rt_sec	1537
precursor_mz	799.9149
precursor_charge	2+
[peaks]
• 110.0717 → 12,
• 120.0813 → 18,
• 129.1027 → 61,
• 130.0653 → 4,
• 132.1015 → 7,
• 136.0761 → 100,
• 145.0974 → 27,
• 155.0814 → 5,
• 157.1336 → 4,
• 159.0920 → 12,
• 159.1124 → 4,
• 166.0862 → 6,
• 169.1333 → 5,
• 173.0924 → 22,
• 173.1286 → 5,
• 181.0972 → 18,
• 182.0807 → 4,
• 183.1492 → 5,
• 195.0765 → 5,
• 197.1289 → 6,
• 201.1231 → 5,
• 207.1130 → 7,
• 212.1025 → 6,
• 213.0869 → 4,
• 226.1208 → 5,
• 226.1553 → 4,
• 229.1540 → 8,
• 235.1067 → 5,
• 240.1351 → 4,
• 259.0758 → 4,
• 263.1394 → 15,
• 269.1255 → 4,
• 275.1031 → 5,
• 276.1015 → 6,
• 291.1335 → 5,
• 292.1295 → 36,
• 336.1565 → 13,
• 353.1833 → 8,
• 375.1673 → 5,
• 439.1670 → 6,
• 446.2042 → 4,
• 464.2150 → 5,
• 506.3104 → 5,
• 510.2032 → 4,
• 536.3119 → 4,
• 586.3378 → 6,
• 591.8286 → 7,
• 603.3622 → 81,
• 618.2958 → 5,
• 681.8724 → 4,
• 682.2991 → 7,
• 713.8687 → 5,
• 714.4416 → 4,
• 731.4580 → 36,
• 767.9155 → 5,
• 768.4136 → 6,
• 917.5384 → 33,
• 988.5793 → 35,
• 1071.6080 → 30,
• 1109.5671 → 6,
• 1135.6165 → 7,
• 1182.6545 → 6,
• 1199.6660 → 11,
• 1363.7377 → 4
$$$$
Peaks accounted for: 166.0862 (y1 +F); 506.3104 (y4 +RLA); 603.3622 (y5 +P); 731.4580 (y6 +K); 917.5384 (y7 +W); 988.5793 (y8 +A); 1135.6165 (y9 +M[Oxidation]); 713.8687 (y11^2+ +YQ); 173.0924 (b2 +TA); 336.1565 (b3 +Y); 464.2150 (b4 +Q); 586.3378 (y5-NH3); 1071.6080 (y9-CH4SO); 1199.6660 (y10-CH4SO); 681.8724 (y11-CH4SO^2+); 155.0814 (b2-H2O); 446.2042 (b4-H2O); 145.0974 (a2); 767.9155 (parent-CH4SO^2+); 207.1130 (int. AY-CO); 226.1553 (int. KP); 235.1067 (int. AY); 276.1015 (int. QM[Oxidation]); 292.1295 (int. YQ); 439.1670 (int. YQM[Oxidation]); 510.2032 (int. AYQM[Oxidation]); 120.0813 (immonium F); 136.0761 (immonium Y); 159.0920 (immonium W); 768.4136 (parent-CH4SO^2+ iso1)
Proposed peptide: TAYQM[Oxidation]AWKPRLAF, probability 0.99
Molecular formula: C75H111N19O18S
Monoisotopic mass: 1597.8075 Da
Explained intensity: 68%
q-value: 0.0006
From protein: Alginate export domain-containing protein (NITMOv2_4425, A0A0K2GIM6)
Taxon: Nitrospira moscoviensis
Order not fixed by the main ion series: T1-A2, R10-A12

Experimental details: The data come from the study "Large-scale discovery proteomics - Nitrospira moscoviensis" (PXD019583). Organism of origin: Nitrospira moscoviensis. Sample conditions: strain: M-1; genome: NZ_CP011801.1; material: cells; medium: NOB mineral salts medium with nitrite; setting: membrane bioreactor, steady state; extract: membrane protein fraction (DDM solubilised). Protease for the digest: chymotrypsin. These spectra were measured on Q Exactive.